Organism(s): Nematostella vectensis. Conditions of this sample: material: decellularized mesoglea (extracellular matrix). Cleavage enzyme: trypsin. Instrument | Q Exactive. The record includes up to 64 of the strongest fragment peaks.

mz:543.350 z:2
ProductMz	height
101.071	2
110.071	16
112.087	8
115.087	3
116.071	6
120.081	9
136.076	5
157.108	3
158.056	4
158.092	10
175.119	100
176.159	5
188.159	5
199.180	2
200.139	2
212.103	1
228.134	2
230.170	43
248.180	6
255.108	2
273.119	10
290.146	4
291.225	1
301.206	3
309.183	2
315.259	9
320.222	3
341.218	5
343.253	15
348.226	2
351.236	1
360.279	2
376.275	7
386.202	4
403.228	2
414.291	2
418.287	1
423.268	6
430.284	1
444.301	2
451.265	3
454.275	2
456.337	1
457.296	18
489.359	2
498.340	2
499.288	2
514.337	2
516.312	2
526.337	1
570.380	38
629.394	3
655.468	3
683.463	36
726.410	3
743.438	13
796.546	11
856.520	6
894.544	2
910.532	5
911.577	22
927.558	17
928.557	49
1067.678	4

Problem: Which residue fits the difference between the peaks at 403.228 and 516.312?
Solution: They sit 113.084 apart, and that matches leucine or isoleucine (L/I) (residue mass 113.084).

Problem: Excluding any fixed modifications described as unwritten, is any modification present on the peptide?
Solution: Yes. To report: a TMT 6/10/11-plex tag on the N-terminus.

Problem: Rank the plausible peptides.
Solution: (tmt)-LNLLIDR, 95%

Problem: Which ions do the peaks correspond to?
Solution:
112.087 immonium R-NH3
157.108 y1-H2O
158.092 y1-NH3
175.119 y1
200.139 internal-NL-CO
228.134 internal-NL
230.170 intact tag
273.119 y2-NH3
290.146 y2
315.259 a1
341.218 internal-NLL
343.253 b1
386.202 y3-NH3
403.228 y3
457.296 b2
499.288 y4-NH3
516.312 y4
570.380 b3
629.394 y5
655.468 a4
683.463 b4
726.410 y6-NH3
743.438 y6
796.546 b5
894.544 b6-NH3
911.577 b6